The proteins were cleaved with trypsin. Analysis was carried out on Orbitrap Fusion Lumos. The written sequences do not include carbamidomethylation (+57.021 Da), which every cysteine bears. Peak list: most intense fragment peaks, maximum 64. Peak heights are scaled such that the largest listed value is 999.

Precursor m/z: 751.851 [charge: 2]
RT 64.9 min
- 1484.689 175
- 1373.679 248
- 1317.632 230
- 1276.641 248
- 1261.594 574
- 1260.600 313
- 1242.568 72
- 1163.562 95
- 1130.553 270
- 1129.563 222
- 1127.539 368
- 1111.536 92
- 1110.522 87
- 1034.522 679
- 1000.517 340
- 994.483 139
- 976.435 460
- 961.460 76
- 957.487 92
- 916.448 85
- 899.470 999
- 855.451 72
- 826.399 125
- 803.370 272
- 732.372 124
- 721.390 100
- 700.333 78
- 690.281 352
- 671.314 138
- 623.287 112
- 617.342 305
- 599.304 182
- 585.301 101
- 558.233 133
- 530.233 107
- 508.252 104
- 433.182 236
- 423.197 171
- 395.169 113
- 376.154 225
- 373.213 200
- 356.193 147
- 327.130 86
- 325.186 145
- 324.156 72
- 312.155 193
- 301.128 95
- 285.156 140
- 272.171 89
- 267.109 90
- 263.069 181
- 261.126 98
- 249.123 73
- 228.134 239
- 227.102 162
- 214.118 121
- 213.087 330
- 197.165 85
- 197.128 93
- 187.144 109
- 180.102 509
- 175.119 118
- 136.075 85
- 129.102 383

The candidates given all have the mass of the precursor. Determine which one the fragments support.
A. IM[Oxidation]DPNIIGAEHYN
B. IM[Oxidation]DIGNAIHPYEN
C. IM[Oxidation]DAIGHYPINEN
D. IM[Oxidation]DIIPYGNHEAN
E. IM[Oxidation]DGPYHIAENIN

The answer is IM[Oxidation]DPNIIGAEHYN, option A.

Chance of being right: 0.99
Fragment matches: 136.075 imm(Y) | 197.128 b2-CH4SO | 261.126 b2 | 312.155 b3-CH4SO | 376.154 b3 | 433.182 y3 | 690.281 y6 | 700.333 b6 | 803.370 y7 | 916.448 y8 | 1110.522 y10-NH3 | 1127.539 y10 | 1242.568 y11